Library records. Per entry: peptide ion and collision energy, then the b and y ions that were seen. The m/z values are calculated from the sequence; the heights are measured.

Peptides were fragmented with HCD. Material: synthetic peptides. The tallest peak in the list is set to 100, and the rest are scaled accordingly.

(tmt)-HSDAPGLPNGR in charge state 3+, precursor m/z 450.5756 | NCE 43
175.119:17 y1
184.118:19 b1(2+)
222.122:8 y4(2+)
227.634:9 b2(2+)
232.140:10 y2
285.148:57 b3(2+)
320.666:11 b4(2+)
346.183:23 y3
355.701:1 y7(2+)
367.229:41 b1
369.193:4 b5(2+)
443.236:100 y4
454.261:12 b2
556.320:8 y5
569.288:100 b3
613.342:33 y6
640.325:32 b4
710.394:14 y7
737.378:3 b5
794.399:8 b6

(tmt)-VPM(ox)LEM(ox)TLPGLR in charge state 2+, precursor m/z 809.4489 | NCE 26
175.119:6 y1
329.239:100 b1
442.277:9 y4
555.361:3 y5
573.327:1 b3
645.333:30 y11(2+)
656.409:1 y6
686.411:1 b4
803.444:4 y7
815.453:3 b5
932.487:2 y8
1045.571:2 y9
1063.536:1 b7
1176.621:7 b8
1289.659:44 y11
1443.779:2 b11

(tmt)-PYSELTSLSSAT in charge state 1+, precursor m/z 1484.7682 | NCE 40
327.223:7 b1
490.286:47 b2
577.318:53 b3
706.361:100 b4
819.445:33 b5
920.493:17 b6
1007.525:7 b7

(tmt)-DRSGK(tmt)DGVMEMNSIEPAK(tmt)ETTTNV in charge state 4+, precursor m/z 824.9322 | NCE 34
118.086:2 y1
232.129:13 y2
333.177:6 y3
345.197:17 b1
373.217:20 b6(3+)
425.247:3 b8(3+)
468.927:4 b9(3+)
501.298:4 b2
501.808:3 b5(2+)
511.941:18 b10(3+)
555.622:15 b11(3+)
559.322:84 b6(2+)
587.833:3 b7(2+)
593.636:77 b12(3+)
595.335:16 y9(2+)
622.646:100 b13(3+)
637.367:10 b8(2+)
660.341:23 b14(3+)
702.887:7 b9(2+)
703.355:75 b15(3+)
767.408:34 b10(2+)
832.929:19 b11(2+)
878.471:9 b18(3+)
889.950:56 b12(2+)
921.486:10 b19(3+)
933.466:56 b13(2+)
955.168:10 b20(3+)
990.008:10 b14(2+)
1021.573:9 y7
1022.533:6 b22(3+)
1054.529:27 b15(2+)
1092.610:5 y8
1117.637:7 b6
1189.663:42 y9
1318.705:10 y10

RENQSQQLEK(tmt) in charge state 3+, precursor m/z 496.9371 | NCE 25
253.163:2 y2(2+)
264.630:5 b4(2+)
286.151:2 b2
308.146:8 b5(2+)
309.705:8 y3(2+)
372.175:12 b6(2+)
373.734:4 y4(2+)
376.276:40 y1
400.194:5 b3
436.204:30 b7(2+)
437.763:1 y5(2+)
492.746:13 b8(2+)
505.318:100 y2
528.253:27 b4
557.268:1 b9(2+)
615.284:20 b5
618.402:51 y3
743.343:30 b6
746.461:21 y4
871.402:35 b7
984.486:4 b8